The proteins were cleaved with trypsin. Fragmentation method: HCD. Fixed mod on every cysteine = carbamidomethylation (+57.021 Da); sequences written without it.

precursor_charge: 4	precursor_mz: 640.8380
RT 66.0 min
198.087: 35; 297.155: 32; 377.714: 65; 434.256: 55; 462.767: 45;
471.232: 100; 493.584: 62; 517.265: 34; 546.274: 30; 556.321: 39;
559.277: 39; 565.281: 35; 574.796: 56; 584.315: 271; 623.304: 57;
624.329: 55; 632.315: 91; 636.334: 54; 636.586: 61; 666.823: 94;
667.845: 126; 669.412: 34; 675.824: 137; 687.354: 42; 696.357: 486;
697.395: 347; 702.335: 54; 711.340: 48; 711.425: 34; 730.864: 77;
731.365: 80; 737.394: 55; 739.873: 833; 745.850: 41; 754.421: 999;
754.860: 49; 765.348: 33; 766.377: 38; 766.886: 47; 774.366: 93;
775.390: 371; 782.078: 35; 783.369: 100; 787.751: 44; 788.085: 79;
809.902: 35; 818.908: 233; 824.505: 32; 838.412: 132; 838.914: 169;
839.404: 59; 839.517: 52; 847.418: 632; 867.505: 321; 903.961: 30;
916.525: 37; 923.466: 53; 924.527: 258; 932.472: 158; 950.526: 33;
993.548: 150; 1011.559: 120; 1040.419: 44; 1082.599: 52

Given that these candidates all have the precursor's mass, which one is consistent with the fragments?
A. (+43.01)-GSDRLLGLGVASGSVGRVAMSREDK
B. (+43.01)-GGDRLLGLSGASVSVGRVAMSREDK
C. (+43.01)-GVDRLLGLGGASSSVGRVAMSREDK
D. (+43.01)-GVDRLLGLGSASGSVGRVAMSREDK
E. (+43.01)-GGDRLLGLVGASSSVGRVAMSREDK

Option D. Matched b and y ions: 12 for A, 5 for B, 20 for C, 25 for D and 8 for E.

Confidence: 99%
Matched peaks: {"b7^2+": 377.714, "b8^2+": 434.256, "b9^2+": 462.767, "b4": 471.232, "y14^3+": 493.584, "y15^3+": 517.265, "a5": 556.321, "y17^3+": 565.281, "y10^2+": 574.796, "b5": 584.315, "y11^2+": 624.329, "precursor-H2O^4+": 636.334, "precursor-NH3^4+": 636.586, "y12^2+": 667.845, "y13-H2O^2+": 687.354, "y13^2+": 696.357, "b6": 697.395, "y14-H2O^2+": 730.864, "y14-NH3^2+": 731.365, "b7-NH3": 737.394, "y14^2+": 739.873, "b7": 754.421, "y15^2+": 775.390, "y23^3+": 787.751, "y23^3+ M+1": 788.085, "y16-H2O^2+": 809.902, "y16^2+": 818.908, "y17-H2O^2+": 838.412, "y17-H2O^2+ M+1": 838.914, "y17^2+": 847.418, "b8": 867.505, "y18^2+": 903.961, "y19-H2O^2+": 923.466, "b9": 924.527, "y19^2+": 932.472, "b10-H2O": 993.548, "b10": 1011.559, "b11": 1082.599}